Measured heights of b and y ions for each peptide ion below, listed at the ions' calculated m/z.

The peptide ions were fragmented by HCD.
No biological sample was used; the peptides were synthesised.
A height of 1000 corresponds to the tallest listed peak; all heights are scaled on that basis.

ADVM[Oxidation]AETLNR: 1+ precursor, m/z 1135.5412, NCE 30
175.119  563 <y1>
289.162  110 <y2>
402.246  141 <y3>
433.175  113 <b4>
503.294  725 <y4>
633.255  117 <b6>
703.373  274 <y6>
949.477  1000 <y8>

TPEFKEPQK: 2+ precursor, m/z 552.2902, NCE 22
147.113  142 <y1>
199.108  180 <b2>
275.171  14 <y2>
328.150  183 <b3>
372.224  362 <y3>
388.719  21 <y6^2+>
453.240  441 <y7^2+>
475.219  101 <b4>
479.237  118 <b8^2+>
501.267  138 <y4>
501.766  1000 <y8^2+>
603.314  136 <b5>
629.362  156 <y5>
732.356  232 <b6>
776.430  210 <y6>
905.473  209 <y7>
957.468  126 <b8>

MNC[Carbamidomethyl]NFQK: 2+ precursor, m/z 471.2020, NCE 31
147.113  355 <y1>
246.091  205 <b2>
275.171  120 <y2>
348.660  39 <y5^2+>
405.682  62 <y6^2+>
406.121  61 <b3>
422.240  207 <y3>
520.164  56 <b4>
536.283  200 <y4>
667.233  51 <b5>
696.313  742 <y5>
810.356  1000 <y6>

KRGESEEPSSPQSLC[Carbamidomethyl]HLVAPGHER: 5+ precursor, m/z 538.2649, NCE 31
175.119  192 <y1>
221.114  109 <y3^2+>
298.151  554 <y5^2+>
304.162  100 <y2>
333.670  154 <y6^2+>
344.175  198 <b6^2+>
383.204  78 <y7^2+>
408.696  756 <b7^2+>
438.209  30 <b12^3+>
439.746  31 <y8^2+>
441.220  130 <y3>
457.222  304 <b8^2+>
459.235  78 <y12^3+>
467.220  29 <b13^3+>
471.267  56 <b4>
498.242  320 <y4>
500.738  203 <b9^2+>
508.275  231 <y9^2+>
534.272  906 <y14^3+>
544.254  421 <b10^2+>
563.283  191 <y15^3+>
588.291  241 <y10^2+>
592.293  82 <y16^3+>
592.781  44 <b11^2+>
595.295  1000 <y5>
624.644  506 <y17^3+>
644.833  123 <y11^2+>
666.332  600 <y6>
687.342  363 <b6>
688.349  555 <y12^2+>
700.326  54 <b13^2+>
752.378  99 <y13^2+>
765.400  510 <y7>
800.904  380 <y14^2+>
816.385  720 <b7>
844.420  144 <y15^2+>
878.484  167 <y8>
887.936  168 <y16^2+>
905.413  48 <b16^2+>

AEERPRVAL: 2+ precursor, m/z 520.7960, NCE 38
132.102  329 <y1>
201.087  391 <b2>
203.139  173 <y2>
356.235  369 <y6^2+>
370.196  387 <b6^2+>
420.756  1000 <y7^2+>
486.231  141 <b4>
555.361  638 <y5>

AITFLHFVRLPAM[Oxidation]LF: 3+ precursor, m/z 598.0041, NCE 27
166.086  773 <y1>
185.128  140 <b2>
279.170  399 <y2>
286.176  23 <b3>
433.245  25 <b4>
543.316  54 <b9^2+>
594.296  38 <y5>
599.858  49 <b10^2+>
623.842  56 <y10^2+>
648.385  27 <b11^2+>
683.903  262 <b12^2+>
707.380  21 <y6>
753.918  22 <y12^2+>
757.421  1000 <b13^2+>
804.442  343 <y13^2+>
813.963  422 <b14^2+>
860.984  35 <y14^2+>
863.481  28 <y7>
929.524  22 <b8>
1109.618  24 <y9>

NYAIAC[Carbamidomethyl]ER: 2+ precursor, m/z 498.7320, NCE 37
175.119  219 <y1>
278.114  336 <b2>
304.162  44 <y2>
349.151  205 <b3>
464.192  127 <y3>
535.229  584 <y4>
648.313  620 <y5>
719.350  1000 <y6>
882.414  35 <y7>

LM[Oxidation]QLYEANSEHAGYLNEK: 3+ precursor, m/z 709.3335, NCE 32
147.113  490 <y1>
261.127  738 <b2>
276.155  182 <y2>
389.185  863 <b3>
390.198  488 <y3>
466.235  236 <y8^2+>
502.269  191 <b4>
503.282  246 <y4>
631.294  168 <y11^2+>
666.813  615 <y12^2+>
723.367  531 <y6>
731.334  393 <y13^2+>
794.404  432 <y7>
812.866  1000 <y14^2+>
869.408  689 <y15^2+>
931.463  481 <y8>
933.437  488 <y16^2+>
1060.506  184 <y9>
1147.538  270 <y10>
1261.581  257 <y11>
1332.618  218 <y12>
1461.661  180 <y13>
1624.724  154 <y14>

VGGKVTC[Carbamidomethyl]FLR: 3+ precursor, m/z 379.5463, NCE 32
157.097  35 <b2>
175.119  309 <y1>
288.203  96 <y2>
298.155  155 <y4^2+>
342.214  299 <b4>
435.271  129 <y3>
441.282  5 <b5>
462.260  66 <y7^2+>
481.760  9 <b9^2+>
490.771  37 <y8^2+>
519.282  99 <y9^2+>
542.330  3 <b6>
595.302  228 <y4>
696.350  1000 <y5>
795.418  663 <y6>
923.513  13 <y7>

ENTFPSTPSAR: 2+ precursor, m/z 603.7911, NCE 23
175.119  11 <y1>
244.093  60 <b2>
345.140  121 <b3>
358.190  83 <y7^2+>
430.241  77 <y4>
431.725  88 <y8^2+>
492.209  69 <b4>
531.289  23 <y5>
589.262  6 <b5>
618.321  42 <y6>
715.373  1000 <y7>
862.442  159 <y8>
963.489  70 <y9>

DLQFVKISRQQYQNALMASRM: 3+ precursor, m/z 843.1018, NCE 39
150.058  189 <y1>
229.118  1000 <b2>
357.177  838 <b3>
464.229  232 <y4>
504.245  200 <b4>
595.269  222 <y5>
708.353  195 <y6>
779.390  244 <y7>
893.433  192 <y8>
898.948  410 <y15^2+>
962.996  773 <y16^2+>
1012.530  577 <y17^2+>
1021.492  133 <y9>
1086.064  593 <y18^2+>
1150.094  141 <y19^2+>
1184.555  98 <y10>

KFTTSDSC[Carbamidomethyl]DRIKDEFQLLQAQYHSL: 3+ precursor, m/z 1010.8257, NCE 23
110.071  194 <imm H>
276.171  232 <b2>
356.193  755 <y3>
377.218  263 <b3>
519.256  318 <y4>
647.315  315 <y5>
680.325  415 <b6>
718.352  572 <y6>
720.351  332 <b12^2+>
777.865  1000 <b13^2+>
842.386  394 <b14^2+>
846.410  534 <y7>
915.920  519 <b15^2+>
959.495  604 <y8>
979.949  549 <b16^2+>
995.031  461 <y16^2+>
1036.491  915 <b17^2+>
1093.033  911 <b18^2+>
1157.063  765 <b19^2+>
1176.076  732 <y19^2+>
1192.581  370 <b20^2+>
1256.610  415 <b21^2+>
1338.142  556 <b22^2+>
1378.153  557 <y23^2+>

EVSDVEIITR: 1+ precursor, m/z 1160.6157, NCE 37
175.119  443 <y1>
229.118  409 <b2>
276.167  197 <y2>
389.251  143 <y3>
431.177  723 <b4>
502.335  362 <y4>
530.246  204 <b5>
631.377  64 <y5>
659.288  300 <b6>
730.446  1000 <y6>

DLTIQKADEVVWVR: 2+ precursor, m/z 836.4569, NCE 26
175.119  238 <y1>
229.118  197 <b2>
274.187  117 <y2>
330.166  741 <b3>
443.250  249 <b4>
460.267  338 <y3>
551.306  121 <y9^2+>
559.335  199 <y4>
571.309  131 <b5>
606.827  234 <b11^2+>
615.336  191 <y10^2+>
658.404  129 <y5>
671.878  357 <y11^2+>
699.404  34 <b6>
722.401  549 <y12^2+>
770.441  238 <b7>
778.943  322 <y13^2+>
787.446  341 <y6>
885.468  176 <b8>
902.473  413 <y7>
973.510  1000 <y8>
1014.510  64 <b9>
1101.605  756 <y9>
1113.579  57 <b10>
1212.647  203 <b11>
1229.664  549 <y10>
1342.748  79 <y11>
1443.795  14 <y12>
1497.795  22 <b13>